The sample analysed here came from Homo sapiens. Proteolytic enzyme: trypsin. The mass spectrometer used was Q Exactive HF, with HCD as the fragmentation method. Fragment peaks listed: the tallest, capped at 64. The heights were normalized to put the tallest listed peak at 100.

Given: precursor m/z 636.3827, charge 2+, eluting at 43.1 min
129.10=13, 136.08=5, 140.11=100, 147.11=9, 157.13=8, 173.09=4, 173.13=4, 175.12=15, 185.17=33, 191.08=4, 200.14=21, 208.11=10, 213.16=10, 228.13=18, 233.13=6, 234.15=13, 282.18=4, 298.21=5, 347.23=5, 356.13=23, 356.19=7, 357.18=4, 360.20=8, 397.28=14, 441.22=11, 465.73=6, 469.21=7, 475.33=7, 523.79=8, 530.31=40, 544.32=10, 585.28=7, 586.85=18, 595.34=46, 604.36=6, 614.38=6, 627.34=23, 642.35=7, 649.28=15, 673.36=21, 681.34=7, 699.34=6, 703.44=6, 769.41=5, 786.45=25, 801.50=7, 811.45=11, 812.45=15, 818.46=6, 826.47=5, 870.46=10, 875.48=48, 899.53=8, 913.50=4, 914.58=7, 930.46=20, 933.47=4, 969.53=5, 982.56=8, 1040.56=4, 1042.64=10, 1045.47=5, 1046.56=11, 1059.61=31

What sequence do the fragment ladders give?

The precursor ion (m/z 636.3827, charge 2+) has a neutral mass of 1270.751 Da.

y series (read from the C-terminus; start 19.018, water plus a proton):
y1 147.11: +128.09 = K
y2 234.15: +87.04 = S
y3 347.23: +113.08 = L/I
y4 475.33: +128.10 = K
y6 703.44: +228.11 = possibly D + L/I, or E + V, or M + P (order not shown)
y7 818.46: +115.02 = D
y8 875.48: +57.02 = G
y? 1059.61: +184.13 = possibly A + L/I (order not shown)
Step from the last y ion to MH+: 212.15 = possibly L/I + V (order not shown)

b ladder, read from the N-terminal end, beginning with a proton (1.007):
b2 213.16: +212.15 = possibly L/I + V (order not shown)
b? 397.28: +184.12 = possibly A + L/I (order not shown)

That gives (212.15 Da)(184.12 Da)GD(228.11 Da)KLSK; these steps do not settle the rest. Any L could be I.

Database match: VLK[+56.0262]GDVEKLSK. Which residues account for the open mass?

Gap 212.15 -> VL (212.152)
Gap 184.12 -> K[+56.0262] (184.121)
Gap 228.11 -> VE (228.111)
Calculated mass 1270.750 Da; observed 1270.751 Da.

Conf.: strong
Peak assignments:
147.11  y1
234.15  y2
347.23  y3
475.33  y4
703.44  y6
818.46  y7
875.48  y8
1059.61  y9
530.31  y9^2+
586.85  y10^2+
213.16  b2
397.28  b3
129.10  y1-H2O
185.17  a2
357.18  K[+56.0262]GD internal